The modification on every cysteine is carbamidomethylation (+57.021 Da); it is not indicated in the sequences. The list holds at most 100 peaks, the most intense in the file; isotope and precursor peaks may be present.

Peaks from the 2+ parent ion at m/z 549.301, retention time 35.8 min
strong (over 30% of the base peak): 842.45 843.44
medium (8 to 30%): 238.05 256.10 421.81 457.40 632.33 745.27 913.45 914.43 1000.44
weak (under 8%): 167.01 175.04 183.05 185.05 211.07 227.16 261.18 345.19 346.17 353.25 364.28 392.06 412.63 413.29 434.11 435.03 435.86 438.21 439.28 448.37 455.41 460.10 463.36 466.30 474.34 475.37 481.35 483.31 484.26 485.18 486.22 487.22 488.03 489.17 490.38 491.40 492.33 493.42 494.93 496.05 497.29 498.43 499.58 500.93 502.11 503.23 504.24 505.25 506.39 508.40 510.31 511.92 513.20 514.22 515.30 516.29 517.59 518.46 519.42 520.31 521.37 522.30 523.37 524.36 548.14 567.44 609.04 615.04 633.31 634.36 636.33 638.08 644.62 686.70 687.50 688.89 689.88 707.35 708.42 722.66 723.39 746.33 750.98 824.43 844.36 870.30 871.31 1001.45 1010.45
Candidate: PSAPLTGEVAR
P(correct): 0.99
Other candidates: none found
PTMs: none
Chemical formula: C47H80N14O16
Share of listed intensity explained: 60%
Bond coverage: 8 of 10
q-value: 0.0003
Residues whose order the peaks leave open: T6-G7, V9-A10
Fragment annotation: [(167.01, "b2-18"), (175.04, "y1"), (185.05, "b2"), (238.05, "b3-18"), (256.10, "b3"), (345.19, "y3"), (353.25, "b4"), (421.81, "y8^2"), (457.40, "y9^2"), (466.30, "b5"), (474.34, "y4"), (513.20, "y5-18"), (632.33, "y6"), (633.31, "y6 13C"), (745.27, "y7"), (746.33, "y7 13C"), (842.45, "y8"), (843.44, "y8 13C"), (913.45, "y9"), (914.43, "y9 13C"), (1000.44, "y10"), (1001.45, "y10 13C")]

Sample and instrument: The sample was obtained from Trypanosoma cruzi Dm28c. Recorded for this sample: strain: Dm28c; genotype: wild type. Cleavage enzyme: trypsin. Tandem mass spectra were obtained on LTQ Orbitrap XL ETD. Expect fragment mass errors of up to 0.5 m/z.